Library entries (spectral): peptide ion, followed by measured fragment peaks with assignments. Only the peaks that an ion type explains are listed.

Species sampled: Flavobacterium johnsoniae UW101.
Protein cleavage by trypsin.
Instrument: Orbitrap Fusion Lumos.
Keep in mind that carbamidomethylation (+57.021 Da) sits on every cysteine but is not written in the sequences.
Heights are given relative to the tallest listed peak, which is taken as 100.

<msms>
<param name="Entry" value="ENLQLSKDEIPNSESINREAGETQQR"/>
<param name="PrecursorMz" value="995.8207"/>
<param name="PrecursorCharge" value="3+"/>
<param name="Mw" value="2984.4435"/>
<mz>1195.072 908.431 1194.572 1087.008 1251.113 244.092 1029.495 964.975 357.177 1151.053 339.165 990.150 532.281 694.846 485.234 900.414 1021.488 175.118 1315.142 242.150 356.193 1798.839 1242.608 226.082 899.923 1185.572 1171.545 1020.986 918.432 789.388 598.319</mz>
<h>100 94 53 44 43 36 31 21 18 17 16 15 14 13 11 11 10 10 10 10 9 8 8 7 7 7 7 7 6 6 6</h>
<ann>"y21++ 13C" "y16++" "y21++" "y19++" "y22++" "b2" "y18++" "y17++" "b3" "y20++" "b3-H2O" "p-NH3+++" "y4" "y12++" "b4" "y8-H2O" "y18-NH3++ 13C" "y1" "y23++" "LQ internal" "NLQ internal" "y16-NH3" "y22-NH3++" "b2-H2O" "y16-NH3++" "y21-H2O++" "y10-NH3" "y18-NH3++" "y8" "y7" "b5"</ann>
</msms>
Confidence in the match: almost certain, 99%